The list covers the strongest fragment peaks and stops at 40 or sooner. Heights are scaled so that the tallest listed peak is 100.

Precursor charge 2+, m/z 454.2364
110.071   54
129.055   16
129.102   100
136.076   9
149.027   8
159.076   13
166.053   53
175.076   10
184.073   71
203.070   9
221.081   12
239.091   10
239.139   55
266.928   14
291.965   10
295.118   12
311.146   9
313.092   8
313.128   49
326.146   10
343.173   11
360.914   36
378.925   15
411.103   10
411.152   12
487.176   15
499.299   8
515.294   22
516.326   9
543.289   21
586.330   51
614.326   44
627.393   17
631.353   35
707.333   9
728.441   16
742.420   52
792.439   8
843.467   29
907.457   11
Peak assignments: y1 166.053, y7 792.439, b3 343.173, b5 543.289, b6 614.326, b7 742.420, y7-CH4SO 728.441, b3-NH3 326.146, a2 159.076, a5 515.294, a6 586.330
Peptide call: DARLSAKM[+15.9949]
Confidence in the match: 0.99
Theoretical neutral mass: 906.4593 Da | Error: -1.2 ppm | Bond coverage: 5 of 7 | Protein match: Phospholipid transfer protein (PLTP, P55058) | Species: Homo sapiens | Observed mass: 906.458 Da

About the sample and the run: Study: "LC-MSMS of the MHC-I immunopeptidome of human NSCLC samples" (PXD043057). Material from Homo sapiens was analysed. Sample conditions: material: lung tumor tissue; clinical group: non-small cell lung carcinoma; extract: MHC class I immunoprecipitation (W6/32), eluted peptides. Proteolytic digestion was not part of the sample preparation. Measurements were performed with orbitrap as the instrument.